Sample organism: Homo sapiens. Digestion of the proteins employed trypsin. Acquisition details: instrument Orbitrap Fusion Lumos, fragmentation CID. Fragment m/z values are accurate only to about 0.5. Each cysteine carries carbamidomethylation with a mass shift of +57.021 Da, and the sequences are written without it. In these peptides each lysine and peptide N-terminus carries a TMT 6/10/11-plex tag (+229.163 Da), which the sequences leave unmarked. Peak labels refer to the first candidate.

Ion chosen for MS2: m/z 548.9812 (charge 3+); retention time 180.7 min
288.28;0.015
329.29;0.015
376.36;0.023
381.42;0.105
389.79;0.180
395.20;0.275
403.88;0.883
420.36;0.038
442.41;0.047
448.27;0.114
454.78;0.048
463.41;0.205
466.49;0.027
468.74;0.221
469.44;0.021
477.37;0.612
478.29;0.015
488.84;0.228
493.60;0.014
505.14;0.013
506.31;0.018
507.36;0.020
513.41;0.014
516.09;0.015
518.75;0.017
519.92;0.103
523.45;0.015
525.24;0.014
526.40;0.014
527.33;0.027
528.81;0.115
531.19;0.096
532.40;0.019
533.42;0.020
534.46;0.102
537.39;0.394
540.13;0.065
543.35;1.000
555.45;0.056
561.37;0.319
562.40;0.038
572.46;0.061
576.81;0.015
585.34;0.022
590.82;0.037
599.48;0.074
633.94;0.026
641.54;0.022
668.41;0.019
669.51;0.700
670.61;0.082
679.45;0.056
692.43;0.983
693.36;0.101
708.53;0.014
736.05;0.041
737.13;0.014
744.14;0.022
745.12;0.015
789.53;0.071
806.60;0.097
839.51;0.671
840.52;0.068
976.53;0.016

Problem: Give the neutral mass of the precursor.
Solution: 1643.922 Da, found by subtracting 1.00728 from the m/z and multiplying the difference by 3.

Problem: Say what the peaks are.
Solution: 448.27 -> y3 +CIR | 561.37 -> y4 +L | 692.43 -> y5 +M | 839.51 -> y6 +F | 420.36 -> y6^2 | 976.53 -> y7 +H | 488.84 -> y7^2 | 442.41 -> b2 +VL | 555.45 -> b3 +L | 669.51 -> b4 +N | 806.60 -> b5 +H | 403.88 -> b5^2 | 477.37 -> b6^2 +F | 599.48 -> b8^2 +ML | 679.45 -> b9^2 +C | 736.05 -> b10^2 +I | 789.53 -> b5-NH3 | 641.54 -> a4 | 468.74 -> b6-H2O^2 or b6-NH3^2 | 562.40 -> y4 M+1 | 670.61 -> b4 M+1 | 693.36 -> y5 M+1 | 840.52 -> y6 M+1

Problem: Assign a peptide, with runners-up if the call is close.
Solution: VLLNHFMLCIR, 0.99

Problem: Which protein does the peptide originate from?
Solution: Integrator complex subunit 1 (INTS1, Q8N201), residues 418 to 428.